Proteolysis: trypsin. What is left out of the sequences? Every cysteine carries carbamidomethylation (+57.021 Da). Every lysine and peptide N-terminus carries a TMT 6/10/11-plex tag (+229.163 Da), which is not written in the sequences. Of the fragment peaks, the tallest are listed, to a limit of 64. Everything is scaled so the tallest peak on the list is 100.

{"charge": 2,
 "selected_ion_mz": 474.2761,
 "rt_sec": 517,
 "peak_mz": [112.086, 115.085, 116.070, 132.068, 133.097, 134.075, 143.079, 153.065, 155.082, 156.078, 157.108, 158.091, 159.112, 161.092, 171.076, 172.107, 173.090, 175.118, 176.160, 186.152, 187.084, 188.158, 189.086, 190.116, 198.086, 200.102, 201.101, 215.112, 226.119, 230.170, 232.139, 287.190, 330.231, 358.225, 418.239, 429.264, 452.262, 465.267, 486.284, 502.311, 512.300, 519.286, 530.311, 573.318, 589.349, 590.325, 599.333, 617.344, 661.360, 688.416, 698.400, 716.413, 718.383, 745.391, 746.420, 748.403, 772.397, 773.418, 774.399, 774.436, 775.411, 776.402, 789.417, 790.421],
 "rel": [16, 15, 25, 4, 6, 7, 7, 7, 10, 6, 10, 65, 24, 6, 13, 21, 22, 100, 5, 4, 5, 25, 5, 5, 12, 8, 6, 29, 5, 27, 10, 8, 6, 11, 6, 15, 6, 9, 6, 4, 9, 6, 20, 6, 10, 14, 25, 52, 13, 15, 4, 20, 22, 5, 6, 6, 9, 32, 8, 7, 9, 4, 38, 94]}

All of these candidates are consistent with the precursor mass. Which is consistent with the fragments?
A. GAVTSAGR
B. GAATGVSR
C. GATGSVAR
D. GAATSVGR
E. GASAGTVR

D, that is, GAATSVGR. Looking at matched b and y ions, we get 7 for A, 9 for B, 5 for C, 12 for D and 6 for E.

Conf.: 0.99
Fragment ions:
* 112.09 = immonium R-NH3
* 115.09 = int(AA-CO)
* 143.08 = int(AA)
* 155.08 = int(AT-H2O)
* 157.11 = y1-H2O
* 158.09 = y1-NH3
* 161.09 = int(TS-CO)
* 171.08 = int(TS-H2O)
* 173.09 = int(AT)
* 175.12 = y1
* 189.09 = int(TS)
* 215.11 = y2-NH3
* 230.17 = cleaved tag
* 232.14 = y2
* 287.19 = b1
* 330.23 = a2
* 358.23 = b2
* 418.24 = y4
* 429.26 = b3
* 465.27 = prec-H2O^2+
* 512.30 = b4-H2O
* 519.29 = y5
* 530.31 = b4
* 589.35 = a5
* 590.33 = y6
* 599.33 = b5-H2O
* 617.34 = b5
* 661.36 = y7
* 688.42 = a6
* 698.40 = b6-H2O
* 716.41 = b6